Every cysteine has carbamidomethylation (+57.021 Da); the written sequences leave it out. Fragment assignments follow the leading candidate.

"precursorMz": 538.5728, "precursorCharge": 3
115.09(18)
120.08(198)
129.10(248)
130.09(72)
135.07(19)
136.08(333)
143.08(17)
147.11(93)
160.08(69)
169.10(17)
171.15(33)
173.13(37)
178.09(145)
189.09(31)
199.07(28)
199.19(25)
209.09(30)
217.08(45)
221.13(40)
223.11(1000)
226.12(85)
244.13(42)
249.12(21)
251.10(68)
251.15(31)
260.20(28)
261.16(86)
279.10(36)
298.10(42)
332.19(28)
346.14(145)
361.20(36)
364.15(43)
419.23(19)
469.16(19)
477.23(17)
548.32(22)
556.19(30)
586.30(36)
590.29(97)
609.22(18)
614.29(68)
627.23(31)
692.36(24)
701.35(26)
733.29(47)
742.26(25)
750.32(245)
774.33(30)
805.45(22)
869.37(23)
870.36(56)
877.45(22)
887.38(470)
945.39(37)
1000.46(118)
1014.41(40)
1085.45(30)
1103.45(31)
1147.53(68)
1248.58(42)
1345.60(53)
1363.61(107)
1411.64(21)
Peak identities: 147.11 y1 +K | 261.16 y2 +N | 332.19 y3 +A | 419.23 y4 +S | 590.29 y6 +GN | 750.32 y7 +C | 887.38 y8 +H | 1000.46 y9 +L | 1147.53 y10 +F | 1248.58 y11 +T | 1363.61 y12 +D | 251.10 b2 +SY | 129.10 y1-H2O | 130.09 y1-NH3 | 244.13 y2-NH3 | 733.29 y7-NH3 | 869.37 y8-H2O | 870.36 y8-NH3 | 1345.60 y12-H2O | 223.11 a2 | 189.09 internal DT-CO | 199.07 internal DT-H2O | 217.08 internal DT | 221.13 internal TF-CO | 249.12 internal TF | 251.15 internal LH | 279.10 internal YD | 298.10 internal HC | 346.14 internal DTF-H2O | 364.15 internal DTF | 469.16 internal HCGN | 477.23 internal DTFL | 120.08 F immonium | 136.08 Y immonium
Interpretation: SYDTFLHCGNSANK, probability 0.99
PTMs: only the fixed ones
Elemental formula: C68H100N20O24S
Bond coverage: 11 of 13
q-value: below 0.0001

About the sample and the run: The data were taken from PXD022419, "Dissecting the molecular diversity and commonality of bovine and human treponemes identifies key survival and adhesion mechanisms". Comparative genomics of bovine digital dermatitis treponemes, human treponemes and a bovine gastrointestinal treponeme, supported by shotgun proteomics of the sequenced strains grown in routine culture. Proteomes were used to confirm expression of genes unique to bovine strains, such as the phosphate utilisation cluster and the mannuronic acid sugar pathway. Sample conditions: organism: Treponema phagedenis; material: cell pellet. Proteins were cut into peptides with trypsin. These spectra were measured on Q Exactive.